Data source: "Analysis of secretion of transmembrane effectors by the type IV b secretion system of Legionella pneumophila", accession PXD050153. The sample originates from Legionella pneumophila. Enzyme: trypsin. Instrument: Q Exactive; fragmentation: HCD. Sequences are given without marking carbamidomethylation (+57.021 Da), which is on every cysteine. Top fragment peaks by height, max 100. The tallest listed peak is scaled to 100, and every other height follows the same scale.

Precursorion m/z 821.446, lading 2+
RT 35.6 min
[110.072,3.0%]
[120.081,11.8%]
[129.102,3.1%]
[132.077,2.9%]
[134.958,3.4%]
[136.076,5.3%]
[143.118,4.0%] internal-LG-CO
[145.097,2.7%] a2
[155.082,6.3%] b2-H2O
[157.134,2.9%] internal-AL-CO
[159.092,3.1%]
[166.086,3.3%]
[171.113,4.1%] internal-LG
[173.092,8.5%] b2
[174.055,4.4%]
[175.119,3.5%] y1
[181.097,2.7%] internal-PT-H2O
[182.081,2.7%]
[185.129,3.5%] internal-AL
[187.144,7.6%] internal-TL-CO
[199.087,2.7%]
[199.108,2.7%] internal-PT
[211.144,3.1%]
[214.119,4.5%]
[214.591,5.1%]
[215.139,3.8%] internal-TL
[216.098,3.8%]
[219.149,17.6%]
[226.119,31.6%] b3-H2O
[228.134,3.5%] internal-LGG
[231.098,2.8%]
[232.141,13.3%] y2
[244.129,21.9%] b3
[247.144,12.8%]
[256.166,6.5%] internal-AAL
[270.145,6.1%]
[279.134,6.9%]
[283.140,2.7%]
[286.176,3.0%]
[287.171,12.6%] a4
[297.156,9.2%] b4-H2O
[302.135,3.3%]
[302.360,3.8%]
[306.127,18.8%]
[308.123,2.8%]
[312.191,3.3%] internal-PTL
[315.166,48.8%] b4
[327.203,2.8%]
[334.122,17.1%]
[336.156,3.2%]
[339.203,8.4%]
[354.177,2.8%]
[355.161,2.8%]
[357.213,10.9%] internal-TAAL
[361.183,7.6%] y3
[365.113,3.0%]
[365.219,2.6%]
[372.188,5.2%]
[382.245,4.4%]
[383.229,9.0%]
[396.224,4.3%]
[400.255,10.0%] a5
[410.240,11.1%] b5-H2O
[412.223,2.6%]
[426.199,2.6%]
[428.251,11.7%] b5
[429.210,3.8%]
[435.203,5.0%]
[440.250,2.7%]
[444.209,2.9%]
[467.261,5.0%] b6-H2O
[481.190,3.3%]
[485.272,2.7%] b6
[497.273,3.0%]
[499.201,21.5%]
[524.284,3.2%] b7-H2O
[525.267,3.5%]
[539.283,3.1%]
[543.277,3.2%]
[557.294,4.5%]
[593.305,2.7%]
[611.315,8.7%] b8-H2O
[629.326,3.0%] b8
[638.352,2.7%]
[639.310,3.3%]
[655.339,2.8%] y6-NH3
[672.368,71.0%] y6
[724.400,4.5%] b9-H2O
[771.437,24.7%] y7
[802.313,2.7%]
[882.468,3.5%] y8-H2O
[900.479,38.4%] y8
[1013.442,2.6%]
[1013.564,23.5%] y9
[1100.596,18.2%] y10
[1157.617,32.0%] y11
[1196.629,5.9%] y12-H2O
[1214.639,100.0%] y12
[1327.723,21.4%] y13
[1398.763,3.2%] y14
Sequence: ATAALGGSIEVPTLEGR (near certain)
Modifications: none | Formula: C70H120N20O25 | Calculated mass: 1640.8733 Da | Share of listed intensity explained: 69% | Protein match: Chaperone protein DnaJ (dnaJ, P50025) | Organism: Legionella pneumophila | Neutral mass: 1640.877 Da